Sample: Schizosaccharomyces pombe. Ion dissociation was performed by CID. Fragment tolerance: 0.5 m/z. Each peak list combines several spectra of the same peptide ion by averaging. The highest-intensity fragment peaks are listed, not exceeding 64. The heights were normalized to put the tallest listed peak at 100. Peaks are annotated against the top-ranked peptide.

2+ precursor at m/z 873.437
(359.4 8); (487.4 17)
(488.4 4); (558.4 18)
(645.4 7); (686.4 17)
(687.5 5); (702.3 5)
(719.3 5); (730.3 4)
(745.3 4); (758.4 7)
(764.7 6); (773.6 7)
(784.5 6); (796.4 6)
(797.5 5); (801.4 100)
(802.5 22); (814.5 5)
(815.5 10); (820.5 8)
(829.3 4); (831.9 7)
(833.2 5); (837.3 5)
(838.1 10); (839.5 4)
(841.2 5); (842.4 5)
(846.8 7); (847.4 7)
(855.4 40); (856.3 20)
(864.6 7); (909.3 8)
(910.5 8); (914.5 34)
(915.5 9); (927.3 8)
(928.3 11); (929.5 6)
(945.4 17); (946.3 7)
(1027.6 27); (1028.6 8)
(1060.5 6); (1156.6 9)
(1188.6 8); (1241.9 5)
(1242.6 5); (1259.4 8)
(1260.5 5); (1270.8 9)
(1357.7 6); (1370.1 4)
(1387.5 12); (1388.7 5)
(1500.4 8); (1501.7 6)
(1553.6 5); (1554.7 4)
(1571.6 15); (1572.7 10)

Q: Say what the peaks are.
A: {"y3": 359.4, "y4": 487.4, "y4 iso1": 488.4, "y5": 558.4, "y6": 686.4, "y6 iso1": 687.5, "b7-NH3": 702.3, "b7": 719.3, "y14++": 773.6, "y7-NH3": 784.5, "y7": 801.4, "y7 iso1": 802.5, "b8-H2O": 814.5, "b8-NH3": 815.5, "y15++": 838.1, "precursor-H2O++": 864.6, "y8": 914.5, "y8 iso1": 915.5, "b9-H2O": 927.3, "b9-NH3": 928.3, "b9": 945.4, "b9 iso1": 946.3, "y9": 1027.6, "y9 iso1": 1028.6, "b10": 1060.5, "y10": 1156.6, "b11": 1188.6, "b12-NH3": 1242.6, "b12": 1259.4, "b12 iso1": 1260.5, "y11": 1270.8, "y12": 1357.7, "b13": 1387.5, "b13 iso1": 1388.7, "b15-H2O": 1553.6, "b15": 1571.6, "b15 iso1": 1572.7}

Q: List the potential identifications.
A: AESTSNELIDQAQLAR (confidence 0.99)

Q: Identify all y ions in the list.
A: y3, y4, y5, y6, y7, y8, y9, y10, y11, y12, y14 and y15.

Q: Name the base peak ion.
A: m/z 801.4 corresponds to y7, i.e. the last 7 residues (DQAQLAR), charge 1+.

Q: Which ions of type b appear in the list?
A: b7, b9, b10, b11, b12, b13 and b15.

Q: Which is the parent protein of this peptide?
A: Transcription initiation factor TFIID subunit 7 (taf7, O13701), residues 221 to 236.